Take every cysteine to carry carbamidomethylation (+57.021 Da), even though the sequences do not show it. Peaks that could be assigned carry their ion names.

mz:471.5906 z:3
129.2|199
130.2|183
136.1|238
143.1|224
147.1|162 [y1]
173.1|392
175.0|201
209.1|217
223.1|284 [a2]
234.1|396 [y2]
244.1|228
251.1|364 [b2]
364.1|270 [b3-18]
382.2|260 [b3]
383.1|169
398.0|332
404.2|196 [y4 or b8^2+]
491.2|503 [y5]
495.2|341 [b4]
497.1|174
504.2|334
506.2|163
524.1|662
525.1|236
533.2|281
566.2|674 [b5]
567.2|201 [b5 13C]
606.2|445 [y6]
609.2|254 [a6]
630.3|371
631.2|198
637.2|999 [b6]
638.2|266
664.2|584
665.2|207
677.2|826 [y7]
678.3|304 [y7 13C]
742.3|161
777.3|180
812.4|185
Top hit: HIMIAAVADSGLSK 99%
Modifications: none
Chemical formula: C61H105N17O19S
Share of listed intensity explained: 50%
From protein: Putative sensor protein (Tery_4298, Q10WT1)
Stretches of unproven order: H1-I2, S10-L12

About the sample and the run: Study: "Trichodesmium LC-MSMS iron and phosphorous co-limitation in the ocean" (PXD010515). Source species: Trichodesmium erythraeum IMS101. Sample details: strain: IMS101. Protein cleavage by trypsin. The spectra were recorded on Orbitrap Fusion. Fragments were measured at unit resolution, so match them within 0.5 m/z.